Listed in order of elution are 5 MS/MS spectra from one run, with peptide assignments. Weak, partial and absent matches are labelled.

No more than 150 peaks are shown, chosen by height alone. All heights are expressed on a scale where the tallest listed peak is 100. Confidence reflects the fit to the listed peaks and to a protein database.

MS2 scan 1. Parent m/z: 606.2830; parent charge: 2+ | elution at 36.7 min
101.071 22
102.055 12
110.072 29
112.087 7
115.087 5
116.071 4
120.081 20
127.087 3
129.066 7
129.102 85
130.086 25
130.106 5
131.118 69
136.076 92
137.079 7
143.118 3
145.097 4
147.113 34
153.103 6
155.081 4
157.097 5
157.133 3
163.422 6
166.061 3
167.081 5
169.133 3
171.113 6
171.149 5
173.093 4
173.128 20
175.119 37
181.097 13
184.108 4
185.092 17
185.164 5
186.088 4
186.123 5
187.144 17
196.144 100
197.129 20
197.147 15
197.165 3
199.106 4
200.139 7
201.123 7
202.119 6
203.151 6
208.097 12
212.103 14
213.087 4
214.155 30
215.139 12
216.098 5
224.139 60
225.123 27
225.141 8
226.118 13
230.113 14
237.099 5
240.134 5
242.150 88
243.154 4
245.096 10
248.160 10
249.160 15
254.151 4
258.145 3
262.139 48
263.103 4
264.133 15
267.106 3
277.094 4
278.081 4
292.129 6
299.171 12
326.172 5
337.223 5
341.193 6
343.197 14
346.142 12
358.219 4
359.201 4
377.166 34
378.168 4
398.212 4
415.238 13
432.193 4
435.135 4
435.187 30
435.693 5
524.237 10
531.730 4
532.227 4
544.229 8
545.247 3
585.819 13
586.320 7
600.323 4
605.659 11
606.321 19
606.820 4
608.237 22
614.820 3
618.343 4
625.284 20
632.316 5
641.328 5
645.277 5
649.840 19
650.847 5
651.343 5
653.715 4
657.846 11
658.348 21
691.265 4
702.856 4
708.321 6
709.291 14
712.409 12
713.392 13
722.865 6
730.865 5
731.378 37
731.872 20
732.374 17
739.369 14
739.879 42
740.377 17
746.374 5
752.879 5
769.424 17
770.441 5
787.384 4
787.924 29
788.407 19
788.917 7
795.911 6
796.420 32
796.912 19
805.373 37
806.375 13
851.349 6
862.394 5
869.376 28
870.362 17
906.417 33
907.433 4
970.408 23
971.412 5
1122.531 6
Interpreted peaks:
242.150 b2
129.102 y1-H2O
224.139 b2-H2O
262.139 y2
805.373 y7-CH4SO
377.166 y3
147.113 y1
906.417 y8-CH4SO
214.155 a2
435.187 y7²⁺
869.376 y7
225.123 b2-NH3
130.086 y1-NH3
970.408 y8
101.071 Imm-Q
608.237 internal-PM(ox)TFN(deam)
120.081 Imm-F
625.284 y5
343.197 b3
806.375 y7-CH4SO iso1
346.142 internal-TPM(ox)
524.237 y4
225.141 b2-H2O iso1
851.349 y7-H2O
708.321 y6-CH4SO
326.172 b3-NH3
435.693 y7²⁺ iso1
971.412 y8 iso1
130.106 y1-H2O iso1
378.168 y3 iso1
243.154 b2 iso1
Ranked matches:
1. LQTPM(ox)TFN(deam)DK (95%)

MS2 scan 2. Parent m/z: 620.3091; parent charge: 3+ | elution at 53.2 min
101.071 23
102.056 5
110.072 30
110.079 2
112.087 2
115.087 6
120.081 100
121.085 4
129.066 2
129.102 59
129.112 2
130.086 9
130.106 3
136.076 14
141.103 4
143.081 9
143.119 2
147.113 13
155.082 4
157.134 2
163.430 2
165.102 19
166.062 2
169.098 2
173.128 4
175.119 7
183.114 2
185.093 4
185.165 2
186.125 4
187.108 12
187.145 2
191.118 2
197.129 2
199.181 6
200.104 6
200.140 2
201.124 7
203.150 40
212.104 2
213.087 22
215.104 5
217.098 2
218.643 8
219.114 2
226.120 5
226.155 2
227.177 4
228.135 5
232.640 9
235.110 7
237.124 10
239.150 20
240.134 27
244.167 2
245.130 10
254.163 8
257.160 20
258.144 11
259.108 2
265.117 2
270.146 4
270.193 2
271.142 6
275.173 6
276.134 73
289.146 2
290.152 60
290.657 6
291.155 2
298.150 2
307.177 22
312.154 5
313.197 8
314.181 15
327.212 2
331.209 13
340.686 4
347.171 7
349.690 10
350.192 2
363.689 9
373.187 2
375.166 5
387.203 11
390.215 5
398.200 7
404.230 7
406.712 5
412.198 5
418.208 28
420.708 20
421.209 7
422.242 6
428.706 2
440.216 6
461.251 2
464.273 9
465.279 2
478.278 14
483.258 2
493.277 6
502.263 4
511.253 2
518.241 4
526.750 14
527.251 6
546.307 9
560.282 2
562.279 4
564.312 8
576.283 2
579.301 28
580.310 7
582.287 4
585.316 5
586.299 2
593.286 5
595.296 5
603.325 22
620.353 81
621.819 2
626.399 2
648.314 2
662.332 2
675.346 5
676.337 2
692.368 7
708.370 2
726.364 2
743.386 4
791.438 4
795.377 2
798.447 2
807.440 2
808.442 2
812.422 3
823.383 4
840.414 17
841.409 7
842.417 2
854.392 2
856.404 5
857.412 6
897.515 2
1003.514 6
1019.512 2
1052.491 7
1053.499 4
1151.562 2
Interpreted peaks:
120.081 Imm-F
290.152 b5²⁺
129.102 y1-H2O
110.072 Imm-H
418.208 internal-QAAF
579.301 b5
101.071 Imm-Q
420.708 b7²⁺
257.160 y2-H2O
840.414 b7
147.113 y1
258.144 y2-NH3
464.273 b4
130.086 y1-NH3
232.640 b4²⁺
363.689 b6²⁺
564.312 y5
580.310 b5 iso1
421.209 b7²⁺ iso1
347.171 internal-AFQ
692.368 y6
404.230 y3-H2O
422.242 y3
275.173 y2
271.142 internal-QAA
493.277 y4
375.166 internal-FNP(ox)
412.198 b7-NH3²⁺
675.346 y6-NH3
791.438 y7
121.085 Imm-F iso1
562.279 b5-NH3
823.383 b7-NH3
812.422 a7
130.106 y1-H2O iso1
708.370 b6-H2O
726.364 b6
327.212 b3
1019.512 y9
270.193 b2
112.087 Imm-R-NH3
648.314 b11²⁺
129.112 a1
795.377 y14²⁺
465.279 b4 iso1
Ranked matches:
1. RLGHDFNP(ox)DVQAAFQK (50%)
2. other (50%)

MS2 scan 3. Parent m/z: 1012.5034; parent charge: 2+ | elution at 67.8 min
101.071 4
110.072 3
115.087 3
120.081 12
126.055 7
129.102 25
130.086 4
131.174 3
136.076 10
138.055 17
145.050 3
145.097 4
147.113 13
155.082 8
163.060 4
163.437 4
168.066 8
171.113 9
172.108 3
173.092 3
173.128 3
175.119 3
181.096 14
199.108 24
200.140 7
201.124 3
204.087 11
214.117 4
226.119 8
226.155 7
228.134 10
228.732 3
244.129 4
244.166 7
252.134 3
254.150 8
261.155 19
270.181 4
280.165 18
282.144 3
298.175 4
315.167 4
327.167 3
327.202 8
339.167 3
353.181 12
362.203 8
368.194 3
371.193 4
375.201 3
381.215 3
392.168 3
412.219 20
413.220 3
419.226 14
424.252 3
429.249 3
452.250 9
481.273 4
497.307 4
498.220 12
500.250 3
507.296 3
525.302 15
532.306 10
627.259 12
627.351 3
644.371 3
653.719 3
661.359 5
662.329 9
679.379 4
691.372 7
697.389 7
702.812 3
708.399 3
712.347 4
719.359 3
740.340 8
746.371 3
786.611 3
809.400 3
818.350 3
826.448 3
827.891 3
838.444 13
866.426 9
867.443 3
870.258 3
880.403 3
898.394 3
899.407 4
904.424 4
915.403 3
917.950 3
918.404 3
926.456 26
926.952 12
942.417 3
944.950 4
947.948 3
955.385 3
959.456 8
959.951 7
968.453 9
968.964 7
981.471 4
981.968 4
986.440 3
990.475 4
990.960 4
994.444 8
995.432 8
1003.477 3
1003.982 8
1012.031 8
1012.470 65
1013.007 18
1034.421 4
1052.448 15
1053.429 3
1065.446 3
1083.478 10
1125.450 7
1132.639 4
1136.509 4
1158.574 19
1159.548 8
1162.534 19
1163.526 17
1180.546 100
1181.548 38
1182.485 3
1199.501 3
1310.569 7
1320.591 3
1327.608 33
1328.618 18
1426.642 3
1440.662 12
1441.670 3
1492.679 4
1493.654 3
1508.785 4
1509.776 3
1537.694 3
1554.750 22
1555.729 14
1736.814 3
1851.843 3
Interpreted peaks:
1180.546 y11
1181.548 y11 iso1
1327.608 y12
926.456 y17²⁺
129.102 y1-H2O
199.108 internal-TP
1554.750 y14
412.219 internal-PTVN
1162.534 y11-H2O
261.155 y2
280.165 internal-PTV-H2O
1328.618 y12 iso1
525.302 internal-PTVNL
419.226 y4
181.096 internal-TP-H2O
147.113 y1
120.081 Imm-F
926.952 y17²⁺ iso1
353.181 b4-H2O
1083.478 y10
532.306 y5
228.134 internal-NL
171.113 internal-LG
452.250 b5-H2O
155.082 b2-H2O
362.203 y3
327.202 internal-VNL
1003.982 prec-NH3²⁺
697.389 b7
1310.569 y12-NH3
200.140 internal-NL-CO
661.359 y6
244.129 y2-NH3
130.086 y1-NH3
1492.679 b14
298.175 internal-PTV
371.193 b4
145.097 a2
899.407 y8
712.347 y13-NH3²⁺
315.167 internal-TVN
214.117 internal-VN
679.379 b7-H2O
917.950 y17-NH3²⁺
986.440 y9
282.144 internal-PPS
375.201 internal-NLF
1537.694 y14-NH3
173.092 b2
252.134 b3-H2O
201.124 internal-TV
173.128 internal-TV-CO
826.448 b8-H2O
413.220 internal-PTVN iso1
Ranked matches:
1. ATPTVNLFPPSSEELGTNK plus a sodium ion in place of a proton (+21.982 Da), site not determined (90%)

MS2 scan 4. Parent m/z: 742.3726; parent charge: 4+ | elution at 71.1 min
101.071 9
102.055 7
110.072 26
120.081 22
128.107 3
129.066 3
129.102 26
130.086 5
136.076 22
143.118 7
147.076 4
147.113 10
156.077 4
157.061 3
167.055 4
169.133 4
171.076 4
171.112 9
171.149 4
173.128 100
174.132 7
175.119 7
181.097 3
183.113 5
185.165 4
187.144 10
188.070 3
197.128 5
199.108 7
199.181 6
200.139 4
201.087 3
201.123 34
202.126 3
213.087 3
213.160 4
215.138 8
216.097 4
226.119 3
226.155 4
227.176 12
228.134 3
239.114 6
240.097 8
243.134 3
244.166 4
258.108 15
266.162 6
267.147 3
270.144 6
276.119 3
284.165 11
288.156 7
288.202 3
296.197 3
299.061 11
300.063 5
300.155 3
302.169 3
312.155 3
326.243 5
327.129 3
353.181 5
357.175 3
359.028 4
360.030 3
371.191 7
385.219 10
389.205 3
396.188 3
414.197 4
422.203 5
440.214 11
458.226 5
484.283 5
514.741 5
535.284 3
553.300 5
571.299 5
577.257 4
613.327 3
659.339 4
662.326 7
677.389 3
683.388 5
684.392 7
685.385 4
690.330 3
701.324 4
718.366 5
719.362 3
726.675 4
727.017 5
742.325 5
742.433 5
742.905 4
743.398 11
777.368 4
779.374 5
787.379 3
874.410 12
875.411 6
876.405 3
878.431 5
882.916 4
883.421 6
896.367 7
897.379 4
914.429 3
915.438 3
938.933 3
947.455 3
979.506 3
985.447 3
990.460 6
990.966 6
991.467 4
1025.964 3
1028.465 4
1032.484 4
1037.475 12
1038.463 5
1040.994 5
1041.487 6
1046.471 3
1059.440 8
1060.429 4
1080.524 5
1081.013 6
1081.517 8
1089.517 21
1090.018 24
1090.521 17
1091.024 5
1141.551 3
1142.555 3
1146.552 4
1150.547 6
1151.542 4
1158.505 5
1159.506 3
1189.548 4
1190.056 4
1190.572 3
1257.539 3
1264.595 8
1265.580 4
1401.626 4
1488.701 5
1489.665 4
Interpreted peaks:
173.128 a2
201.123 b2
129.102 y1-H2O
110.072 Imm-H
1090.018 y18²⁺ iso1
136.076 Imm-Y
1089.517 y18²⁺
1090.521 y18²⁺ iso2
258.108 internal-SST-H2O
874.410 y7
1037.475 y8
385.219 y3
147.113 y1
187.144 internal-TL-CO
101.071 Imm-Q
171.112 internal-PT-CO
215.138 internal-TL
1264.595 y10
174.132 a2 iso1
102.055 Imm-E
199.108 internal-PT
288.156 b3
990.460 y16²⁺
270.144 b3-H2O
883.421 y14²⁺ iso1
990.966 y16²⁺ iso1
1150.547 y9
266.162 y2-H2O
1041.487 y17²⁺ iso1
239.114 internal-TH
875.411 y7 iso1
1091.024 y18²⁺ iso3
183.113 b2-H2O
422.203 y10³⁺
1488.701 y12
1040.994 y17²⁺
458.226 b5-H2O
571.299 b6-H2O
1080.524 y18-H2O²⁺
130.086 y1-NH3
197.128 internal-TL-H2O
484.283 y4
726.675 y18³⁺
1032.484 y17-NH3²⁺
991.467 y16²⁺ iso2
882.916 y14²⁺
1151.542 y9 iso1
701.324 y11²⁺
414.197 internal-PTSQ
200.139 internal-NL-CO
216.097 internal-SQ
577.257 internal-PTSQY
228.134 internal-NL
202.126 b2 iso1
181.097 internal-PT-H2O
787.379 y6
276.119 internal-SST
267.147 y2-NH3
613.327 y5
389.205 internal-LSST
302.169 internal-STL
357.175 b4-H2O
Ranked matches:
1. SLSSTLSLPTSQYLSHNLYSC[+71.0371]EVTHK (90%)

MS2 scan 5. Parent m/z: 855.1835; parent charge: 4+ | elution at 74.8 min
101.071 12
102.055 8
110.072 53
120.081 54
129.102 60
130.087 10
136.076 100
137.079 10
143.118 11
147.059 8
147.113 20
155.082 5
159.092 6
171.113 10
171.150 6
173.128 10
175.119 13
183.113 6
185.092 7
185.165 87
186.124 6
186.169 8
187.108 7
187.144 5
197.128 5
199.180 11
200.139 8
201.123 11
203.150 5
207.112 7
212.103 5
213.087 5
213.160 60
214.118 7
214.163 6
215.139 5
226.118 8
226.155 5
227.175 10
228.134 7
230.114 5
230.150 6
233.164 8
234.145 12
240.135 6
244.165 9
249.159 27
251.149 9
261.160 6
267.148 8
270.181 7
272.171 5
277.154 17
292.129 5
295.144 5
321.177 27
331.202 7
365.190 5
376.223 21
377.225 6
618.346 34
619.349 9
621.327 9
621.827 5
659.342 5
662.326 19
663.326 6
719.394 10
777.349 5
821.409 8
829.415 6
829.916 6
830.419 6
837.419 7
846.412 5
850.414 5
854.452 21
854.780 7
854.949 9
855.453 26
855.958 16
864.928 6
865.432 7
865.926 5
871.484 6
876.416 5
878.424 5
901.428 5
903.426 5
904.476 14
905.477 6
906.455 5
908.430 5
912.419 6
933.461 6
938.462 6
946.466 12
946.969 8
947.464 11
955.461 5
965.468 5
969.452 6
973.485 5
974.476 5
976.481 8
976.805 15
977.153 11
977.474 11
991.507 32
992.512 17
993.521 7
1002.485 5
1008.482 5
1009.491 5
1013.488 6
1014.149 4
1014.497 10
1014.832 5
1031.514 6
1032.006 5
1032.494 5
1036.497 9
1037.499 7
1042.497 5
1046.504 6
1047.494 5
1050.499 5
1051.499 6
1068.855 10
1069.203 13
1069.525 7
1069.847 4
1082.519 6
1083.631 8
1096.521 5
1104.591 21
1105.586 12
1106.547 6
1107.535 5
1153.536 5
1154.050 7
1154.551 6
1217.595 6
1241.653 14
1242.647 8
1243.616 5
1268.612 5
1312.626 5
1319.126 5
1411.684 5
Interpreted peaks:
136.076 Imm-Y
185.165 a2
213.160 b2
129.102 y1-H2O
120.081 Imm-F
110.072 Imm-H
618.346 y6
991.507 y10
321.177 y3
249.159 internal-LY-CO
1104.591 y11
376.223 b3
147.113 y1
992.512 y10 iso1
277.154 internal-LY
904.476 y9
1241.653 y12
946.466 y17²⁺
234.145 y2
101.071 Imm-Q
1105.586 y11 iso1
201.123 internal-LS
143.118 internal-GI-CO
947.464 y17²⁺ iso2
719.394 y7
171.113 internal-GI
137.079 Imm-Y iso1
173.128 internal-LS-CO
130.087 y1-NH3
251.149 internal-LH
619.349 y6 iso1
621.327 y12²⁺
186.169 a2 iso1
102.055 Imm-E
946.969 y17²⁺ iso1
976.481 y27³⁺
1242.647 y12 iso1
993.521 y10 iso2
865.432 y16²⁺ iso1
185.092 internal-PS
1217.595 y22²⁺
214.163 b2 iso1
905.477 y9 iso1
183.113 internal-LS-H2O
829.415 y15²⁺
377.225 b3 iso1
933.461 b25³⁺
829.916 y30⁴⁺
230.150 internal-TK
864.928 y16²⁺
865.926 y16²⁺ iso2
292.129 internal-SGF
212.103 internal-QT-H2O
621.827 y12²⁺ iso1
974.476 y10-NH3
230.114 internal-QT
Ranked matches:
1. VLYLSGFTTKDEGIYAC[+71.0371]ELHLSGQTPSISSK at M+2 (90%)

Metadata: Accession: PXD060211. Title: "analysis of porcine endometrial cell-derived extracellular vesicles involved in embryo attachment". Sample from Sus scrofa domesticus. EVs isolated from serum-free conditioned medium of primary endometrial cells; proteins separated by 12.5% SDS-PAGE, in-gel trypsin digestion; nano-RP C18 LC (100 min gradient) on Q Exactive Plus, DDA; emPAI quantification. Digest: trypsin.